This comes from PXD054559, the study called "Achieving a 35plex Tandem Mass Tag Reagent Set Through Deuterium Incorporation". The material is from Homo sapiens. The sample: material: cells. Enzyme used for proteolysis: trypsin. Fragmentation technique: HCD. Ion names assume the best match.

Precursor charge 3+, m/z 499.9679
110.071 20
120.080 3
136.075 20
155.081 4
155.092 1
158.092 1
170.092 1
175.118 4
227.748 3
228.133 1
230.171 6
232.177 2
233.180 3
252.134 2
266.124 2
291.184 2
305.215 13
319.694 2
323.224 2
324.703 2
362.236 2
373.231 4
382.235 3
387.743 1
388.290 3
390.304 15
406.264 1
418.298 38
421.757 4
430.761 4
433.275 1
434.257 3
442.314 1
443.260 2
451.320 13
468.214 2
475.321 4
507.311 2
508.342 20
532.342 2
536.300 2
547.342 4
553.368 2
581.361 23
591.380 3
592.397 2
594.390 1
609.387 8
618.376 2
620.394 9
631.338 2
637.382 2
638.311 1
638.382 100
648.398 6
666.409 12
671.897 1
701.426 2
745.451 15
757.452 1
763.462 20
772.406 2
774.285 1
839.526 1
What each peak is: 451.320 y1, 508.342 y2, 609.387 y3, 666.409 y4, 763.462 y5, 382.235 y5^2, 430.761 y6^2, 418.298 b1, 581.361 b2, 638.382 b3, 591.380 y3-H2O, 648.398 y4-H2O, 324.703 y4-H2O^2, 745.451 y5-H2O, 373.231 y5-H2O^2, 421.757 y6-H2O^2, 390.304 a1, 553.368 a2, 155.081 int. GP, 252.134 int. GPP, 136.075 Imm-Y, 305.215 tag ion
Sequence: (tmtpro)-LYGPPGTGK(tmtpro) - 0.99
Precursor error: -2.0 ppm
Matched intensity: 75%
Bonds covered: 8 of 8
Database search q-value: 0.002
Residues whose order the peaks leave open: none